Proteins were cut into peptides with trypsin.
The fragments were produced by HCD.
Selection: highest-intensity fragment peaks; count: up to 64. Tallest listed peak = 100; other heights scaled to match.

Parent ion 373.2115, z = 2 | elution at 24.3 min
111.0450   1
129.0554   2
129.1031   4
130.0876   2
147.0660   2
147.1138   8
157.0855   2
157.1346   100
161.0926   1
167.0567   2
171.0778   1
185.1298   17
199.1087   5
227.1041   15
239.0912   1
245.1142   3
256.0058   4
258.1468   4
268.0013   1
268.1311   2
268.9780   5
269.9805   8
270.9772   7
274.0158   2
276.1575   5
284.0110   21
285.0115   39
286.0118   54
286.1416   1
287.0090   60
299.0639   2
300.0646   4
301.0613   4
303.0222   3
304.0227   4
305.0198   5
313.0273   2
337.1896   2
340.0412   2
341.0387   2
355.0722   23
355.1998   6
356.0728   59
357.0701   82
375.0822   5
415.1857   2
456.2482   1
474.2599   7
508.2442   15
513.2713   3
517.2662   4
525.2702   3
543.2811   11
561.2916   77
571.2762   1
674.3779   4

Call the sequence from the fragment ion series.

The precursor m/z of 373.2115 at charge 2+ translates to a neutral mass of 744.408 Da.

In the y series, reading runs from the C-terminus and begins at water plus a proton (19.018):
y1 147.1138: +128.0960 = K
y2 276.1575: +129.0437 = E
y4 474.2599: +198.1024 = a gap, perhaps P + T
y5 561.2916: +87.0317 = S
y6 674.3779: +113.0863 = L/I
How far from the last y ion to MH+? 71.04 = A

The steps fix ALS<gap 198.1024>EK, where a mass stands for residues that they leave open. L is written for L/I.

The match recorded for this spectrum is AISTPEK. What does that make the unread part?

TP weighs 198.100, for the gap of 198.1024.
Calculated mass 744.402 Da; observed 744.408 Da.

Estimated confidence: confident
Interpreted peaks: [(157.1346, "a2"), (561.2916, "y5"), (185.1298, "b2"), (543.2811, "y5-18"), (147.1138, "y1"), (474.2599, "y4"), (355.1998, "b4-18"), (276.1575, "y2"), (129.1031, "y1-18"), (674.3779, "y6"), (258.1468, "y2-18"), (130.0876, "y1-17"), (268.1311, "STP-18 internal"), (415.1857, "STPE internal"), (456.2482, "y4-18"), (286.1416, "STP internal")]